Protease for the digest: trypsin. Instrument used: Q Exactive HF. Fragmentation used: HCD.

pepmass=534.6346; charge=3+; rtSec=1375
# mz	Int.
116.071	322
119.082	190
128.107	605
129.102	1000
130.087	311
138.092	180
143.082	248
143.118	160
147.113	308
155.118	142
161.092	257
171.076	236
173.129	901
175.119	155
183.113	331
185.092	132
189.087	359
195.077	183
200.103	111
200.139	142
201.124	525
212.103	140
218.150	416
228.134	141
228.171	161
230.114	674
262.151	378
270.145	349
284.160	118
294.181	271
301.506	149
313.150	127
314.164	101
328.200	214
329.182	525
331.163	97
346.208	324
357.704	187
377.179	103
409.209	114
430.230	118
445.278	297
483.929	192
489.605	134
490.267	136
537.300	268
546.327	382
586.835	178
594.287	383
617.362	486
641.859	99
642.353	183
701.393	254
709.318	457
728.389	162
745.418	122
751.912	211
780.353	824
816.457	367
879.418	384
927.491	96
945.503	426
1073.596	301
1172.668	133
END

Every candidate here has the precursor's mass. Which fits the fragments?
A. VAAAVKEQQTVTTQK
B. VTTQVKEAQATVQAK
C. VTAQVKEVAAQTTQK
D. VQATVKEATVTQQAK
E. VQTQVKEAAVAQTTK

Option B, VTTQVKEAQATVQAK.

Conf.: 99%
Interpreted peaks:
y1-H2O 129.102
y1-NH3 130.087
y1 147.113
a2 173.129
b2-H2O 183.113
int. AQ 200.103
y2-H2O 200.139
b2 201.124
int. TQ-H2O 212.103
y2 218.150
int. QV 228.134
int. VK 228.171
int. TQ 230.114
b3-H2O 284.160
int. TTQ-H2O 313.150
y3-H2O 328.200
y3-NH3 329.182
int. TTQ 331.163
y3 346.208
b4 430.230
y4 445.278
y10 2+ 537.300
y5 546.327
y11 2+ 586.835
y6 617.362
y12-H2O 2+ 641.859
y12-NH3 2+ 642.353
y13 2+ 701.393
b14 2+ 728.389
y7 745.418
y14 2+ 751.912
y8 816.457
y9-H2O 927.491
y9 945.503
y10 1073.596
y11 1172.668